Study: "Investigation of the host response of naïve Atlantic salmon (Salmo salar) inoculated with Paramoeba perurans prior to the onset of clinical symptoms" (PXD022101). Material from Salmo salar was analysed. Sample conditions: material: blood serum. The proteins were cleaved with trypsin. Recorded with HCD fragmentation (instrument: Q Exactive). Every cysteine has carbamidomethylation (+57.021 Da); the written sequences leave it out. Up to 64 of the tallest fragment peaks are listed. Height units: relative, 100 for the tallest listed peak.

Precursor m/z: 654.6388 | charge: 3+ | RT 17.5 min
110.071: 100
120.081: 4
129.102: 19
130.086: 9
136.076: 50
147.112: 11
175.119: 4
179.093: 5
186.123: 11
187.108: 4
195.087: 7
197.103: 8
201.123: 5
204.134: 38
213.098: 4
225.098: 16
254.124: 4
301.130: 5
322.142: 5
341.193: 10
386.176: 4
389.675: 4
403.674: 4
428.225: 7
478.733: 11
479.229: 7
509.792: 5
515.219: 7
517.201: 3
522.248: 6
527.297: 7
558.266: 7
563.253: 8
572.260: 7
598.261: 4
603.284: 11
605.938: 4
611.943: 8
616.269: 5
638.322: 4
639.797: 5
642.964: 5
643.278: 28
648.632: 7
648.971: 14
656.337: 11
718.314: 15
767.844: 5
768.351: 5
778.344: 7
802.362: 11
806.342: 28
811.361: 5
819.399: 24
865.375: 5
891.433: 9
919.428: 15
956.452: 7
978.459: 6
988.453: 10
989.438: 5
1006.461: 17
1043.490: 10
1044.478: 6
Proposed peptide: NRDEQYISHYEVSHGK [99%]
Modifications: none
Chemical formula: C84H124N26O29
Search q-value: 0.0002
Protein match: Complement C4 (LOC106573398, A0ABM3EVL7)
Location: 1488-1503
Organism: Salmo salar
Precursor neutral mass: 1960.895 Da
Residues the ladder does not order: N1-D3
Fragment assignments: Imm-H 110.071 | Imm-Y 136.076 | y2 204.134 | b5 643.278 | b6 806.342 | y7 819.399 | y1-H2O 129.102 | b8 1006.461 | internal-SH 225.098 | b7 919.428 | b11^2 718.314 | parent-NH3^3 648.971 | y8^2 478.733 | y6 656.337 | y1 147.112 | y2-H2O 186.123 | y3 341.193 | b8-H2O 988.453 | y9 1043.490 | y1-NH3 130.086 | a7 891.433 | b9-H2O^2 563.253 | internal-SH-CO 197.103 | b4 515.219 | a6 778.344 | y5 527.297 | b9^2 572.260 | internal-HG 195.087 | y4 428.225 | parent-H2O^3 648.632 | y8 956.452 | a8 978.459 | y9^2 522.248 | b12^2 M+1 768.351 | internal-HY 301.130 | b5^2 322.142 | b8-NH3 989.438 | b13^2 811.361 | internal-IS 201.123 | b12^2 767.844 | b6^2 403.674 | b2-NH3 254.124 | y2-NH3 187.108 | y6-H2O 638.322 | b3 386.176 | internal-SHYE 517.201